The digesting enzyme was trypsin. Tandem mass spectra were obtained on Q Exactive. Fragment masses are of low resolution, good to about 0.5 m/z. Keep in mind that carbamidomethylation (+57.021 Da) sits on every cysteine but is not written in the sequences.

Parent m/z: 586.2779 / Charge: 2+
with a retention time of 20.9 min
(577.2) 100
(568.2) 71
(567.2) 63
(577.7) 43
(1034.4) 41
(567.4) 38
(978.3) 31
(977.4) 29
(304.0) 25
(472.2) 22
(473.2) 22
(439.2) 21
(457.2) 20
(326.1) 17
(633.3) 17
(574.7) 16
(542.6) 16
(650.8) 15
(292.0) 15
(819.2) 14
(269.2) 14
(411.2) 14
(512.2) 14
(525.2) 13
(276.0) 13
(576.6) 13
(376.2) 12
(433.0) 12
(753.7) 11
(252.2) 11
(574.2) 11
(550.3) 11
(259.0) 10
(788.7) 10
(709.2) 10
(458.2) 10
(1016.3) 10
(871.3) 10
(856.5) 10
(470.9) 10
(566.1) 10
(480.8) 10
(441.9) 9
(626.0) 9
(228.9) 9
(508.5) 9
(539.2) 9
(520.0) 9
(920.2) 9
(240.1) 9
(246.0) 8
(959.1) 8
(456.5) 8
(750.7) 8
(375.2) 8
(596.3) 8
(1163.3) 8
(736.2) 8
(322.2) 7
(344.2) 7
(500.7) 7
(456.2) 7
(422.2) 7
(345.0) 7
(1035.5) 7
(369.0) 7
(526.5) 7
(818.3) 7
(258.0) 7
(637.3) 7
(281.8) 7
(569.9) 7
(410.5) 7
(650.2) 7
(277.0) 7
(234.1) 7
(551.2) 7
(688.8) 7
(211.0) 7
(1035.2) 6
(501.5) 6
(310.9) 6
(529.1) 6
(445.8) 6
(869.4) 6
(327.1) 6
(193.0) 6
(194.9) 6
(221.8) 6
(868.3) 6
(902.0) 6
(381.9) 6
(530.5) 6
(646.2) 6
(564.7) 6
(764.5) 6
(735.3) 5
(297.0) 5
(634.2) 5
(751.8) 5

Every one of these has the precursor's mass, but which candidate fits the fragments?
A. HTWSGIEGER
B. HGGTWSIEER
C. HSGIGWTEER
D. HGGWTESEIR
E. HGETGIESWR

B, peptide HGGTWSIEER. Match counts for b and y ions: 4 for A, 13 for B, 6 for C, 7 for D and 4 for E.

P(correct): 99%
Peak identities: y(2)+ at 304.0, y(3)+ at 433.0, y(5)+ at 633.3, y(6)+ at 819.2, y(7)+ at 920.2, y(8)+ at 977.4, y(9)+ at 1034.4, b(5)+ at 539.2, b(8)+ at 868.3, b(3)-H2O+ at 234.1, prec-H2O++ at 577.2, y(5)+ M+1 at 634.2